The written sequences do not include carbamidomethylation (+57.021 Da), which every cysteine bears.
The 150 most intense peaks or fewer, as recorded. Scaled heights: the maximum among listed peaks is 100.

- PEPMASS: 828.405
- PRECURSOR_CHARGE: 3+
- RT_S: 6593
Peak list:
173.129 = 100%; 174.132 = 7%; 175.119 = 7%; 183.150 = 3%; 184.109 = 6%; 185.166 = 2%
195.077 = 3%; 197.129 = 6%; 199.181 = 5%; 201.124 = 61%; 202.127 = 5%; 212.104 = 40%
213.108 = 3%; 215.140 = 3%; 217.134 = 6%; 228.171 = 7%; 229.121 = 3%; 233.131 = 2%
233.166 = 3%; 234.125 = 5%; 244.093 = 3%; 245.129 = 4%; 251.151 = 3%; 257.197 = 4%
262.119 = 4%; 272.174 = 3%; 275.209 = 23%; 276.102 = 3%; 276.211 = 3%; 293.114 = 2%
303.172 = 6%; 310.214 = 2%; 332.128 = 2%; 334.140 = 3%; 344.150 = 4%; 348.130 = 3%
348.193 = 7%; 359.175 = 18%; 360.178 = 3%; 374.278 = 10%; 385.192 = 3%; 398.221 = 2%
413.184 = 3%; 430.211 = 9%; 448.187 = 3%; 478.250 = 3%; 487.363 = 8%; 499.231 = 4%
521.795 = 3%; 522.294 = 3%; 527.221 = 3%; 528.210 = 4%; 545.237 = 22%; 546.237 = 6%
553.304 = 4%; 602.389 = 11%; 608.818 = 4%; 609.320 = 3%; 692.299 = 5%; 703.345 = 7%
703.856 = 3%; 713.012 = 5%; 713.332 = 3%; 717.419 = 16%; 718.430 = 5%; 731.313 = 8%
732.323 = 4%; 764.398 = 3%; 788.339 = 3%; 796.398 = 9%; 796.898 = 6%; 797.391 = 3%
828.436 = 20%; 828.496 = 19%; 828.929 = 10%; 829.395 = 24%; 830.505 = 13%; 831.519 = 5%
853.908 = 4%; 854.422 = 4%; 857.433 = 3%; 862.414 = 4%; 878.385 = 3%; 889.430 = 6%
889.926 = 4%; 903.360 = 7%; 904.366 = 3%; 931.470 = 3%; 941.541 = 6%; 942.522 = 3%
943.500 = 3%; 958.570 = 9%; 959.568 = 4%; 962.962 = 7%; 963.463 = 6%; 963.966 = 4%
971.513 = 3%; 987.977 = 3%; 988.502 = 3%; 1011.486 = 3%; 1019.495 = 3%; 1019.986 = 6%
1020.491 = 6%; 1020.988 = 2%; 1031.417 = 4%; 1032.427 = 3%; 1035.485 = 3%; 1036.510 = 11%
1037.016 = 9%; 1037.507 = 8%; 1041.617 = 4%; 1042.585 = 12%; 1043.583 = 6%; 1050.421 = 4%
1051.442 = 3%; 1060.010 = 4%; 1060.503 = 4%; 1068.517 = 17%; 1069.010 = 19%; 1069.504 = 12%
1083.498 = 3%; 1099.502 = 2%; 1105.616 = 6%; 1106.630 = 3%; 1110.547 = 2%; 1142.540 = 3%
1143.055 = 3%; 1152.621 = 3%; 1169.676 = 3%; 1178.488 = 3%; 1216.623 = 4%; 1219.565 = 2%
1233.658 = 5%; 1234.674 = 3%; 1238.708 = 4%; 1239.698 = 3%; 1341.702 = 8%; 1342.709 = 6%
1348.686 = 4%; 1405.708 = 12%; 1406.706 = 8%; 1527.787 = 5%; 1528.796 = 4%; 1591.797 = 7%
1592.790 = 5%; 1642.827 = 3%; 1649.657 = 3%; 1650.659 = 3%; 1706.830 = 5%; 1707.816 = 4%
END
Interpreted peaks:
275.209,y2 +KK
374.278,y3 +V
487.363,y4 +I
602.389,y5 +D
717.419,y6 +D
830.505,y7 +L
958.570,y8 +Q
553.304,y9++ +M(+15.99)
1233.658,y10 +Q
1348.686,y11 +D
1405.708,y12 +G
1591.797,y13 +W
796.398,y13++
1706.830,y14 +D
853.908,y14++
889.430,y15++ +A
962.962,y16++ +F
1019.986,y17++ +N
1068.517,y18++ +P
201.124,b2 +SL
348.193,b3 +F
257.197,y2-H2O
941.541,y8-NH3
1216.623,y10-NH3
608.818,y10-NH3++
1341.702,y12-CH4SO
1527.787,y13-CH4SO
764.398,y13-CH4SO++
1642.827,y14-CH4SO
857.433,y15-CH4SO++
1011.486,y17-NH3++
1036.510,y18-CH4SO++
1060.010,y18-NH3++
173.129,a2
184.109,int PN-CO
212.104,int PN
217.134,int FP-CO
228.171,int VK
229.121,int LD
234.125,int NF-CO
244.093,int DQ
245.129,int FP
262.119,int NF
276.102,int QM(+15.99)
334.140,int FAD
344.150,int LDD
359.175,int FPN
430.211,int PNFA
448.187,int NFAD
545.237,int PNFAD
174.132,a2 iso1
202.127,b2 iso1
213.108,int PN iso1
276.211,y2 iso1
360.178,int FPN iso1
546.237,int PNFAD iso1
609.320,y10-NH3++ iso1
796.898,y13++ iso1
889.926,y15++ iso1
959.568,y8 iso1
963.463,y16++ iso1
963.966,y16++ iso2
1020.491,y17++ iso1
1020.988,y17++ iso2
1037.016,y18-CH4SO++ iso1
1060.503,y18-NH3++ iso1
1069.010,y18++ iso1
1069.504,y18++ iso2
1342.709,y12-CH4SO iso1
1406.706,y12 iso1
1528.796,y13-CH4SO iso1
1592.790,y13 iso1
Possible peptides: {"SLFPNFADWGDQM(+15.99)QLDDIVKK": "99%"}
Formula: C112H167N27O35S
Explained intensity: 66%
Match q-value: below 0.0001
Protein match: Glutathione transferase o1 (732973, Q1HPV9)
Measured neutral mass: 2482.193 Da

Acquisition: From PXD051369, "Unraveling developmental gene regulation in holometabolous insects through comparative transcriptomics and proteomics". The biological material was derived from Bombyx mori. Sample details: material: whole animal; time: pupa, day 3 post-pupation; stage: pupa. Digestion protease: trypsin. The instrument was Orbitrap Exploris 480, and the fragmentation method was HCD.